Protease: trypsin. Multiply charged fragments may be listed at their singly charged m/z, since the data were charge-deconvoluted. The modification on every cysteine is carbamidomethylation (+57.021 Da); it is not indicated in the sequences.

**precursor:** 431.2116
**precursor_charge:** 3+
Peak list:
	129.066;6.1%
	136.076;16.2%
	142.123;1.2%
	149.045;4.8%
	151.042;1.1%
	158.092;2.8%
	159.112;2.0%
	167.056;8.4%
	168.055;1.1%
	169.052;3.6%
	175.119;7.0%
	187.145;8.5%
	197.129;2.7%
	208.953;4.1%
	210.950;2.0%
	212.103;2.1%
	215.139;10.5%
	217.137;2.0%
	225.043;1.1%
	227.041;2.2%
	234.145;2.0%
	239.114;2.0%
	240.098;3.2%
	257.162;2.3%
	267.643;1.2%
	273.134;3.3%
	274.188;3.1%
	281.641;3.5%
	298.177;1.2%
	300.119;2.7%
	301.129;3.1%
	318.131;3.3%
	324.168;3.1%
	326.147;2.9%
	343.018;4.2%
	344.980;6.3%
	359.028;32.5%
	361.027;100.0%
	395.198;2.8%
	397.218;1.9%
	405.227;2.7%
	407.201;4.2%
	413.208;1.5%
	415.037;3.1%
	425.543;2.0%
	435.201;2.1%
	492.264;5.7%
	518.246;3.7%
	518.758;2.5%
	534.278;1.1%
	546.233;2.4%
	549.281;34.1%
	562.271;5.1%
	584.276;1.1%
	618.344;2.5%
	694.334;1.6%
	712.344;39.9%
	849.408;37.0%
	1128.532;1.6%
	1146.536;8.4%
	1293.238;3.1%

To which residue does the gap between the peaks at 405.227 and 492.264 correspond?
The gap comes to 87.037. The residue that fits is serine (S), residue mass 87.032.

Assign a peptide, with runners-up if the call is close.
QQSVHYGSMVR
ID confidence: confident
Runners-up: none in contention

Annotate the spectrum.
136.076  immonium Y
158.092  y1-NH3+
175.119  y1+
239.114  b2-H2O+
240.098  b2-NH3+
257.162  y2-NH3+
273.134  int(HY-CO)
274.188  y2+
281.641  b5-H2O++
301.129  int(HY)
324.168  int(SVH)
326.147  b3-H2O+
405.227  y3+
435.201  b8-H2O++
492.264  y4+
549.281  y5+
562.271  b5-H2O+
694.334  y6-H2O+
712.344  y6+
849.408  y7+
1146.536  y10-NH3+

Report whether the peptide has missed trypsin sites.
The peptide contains none.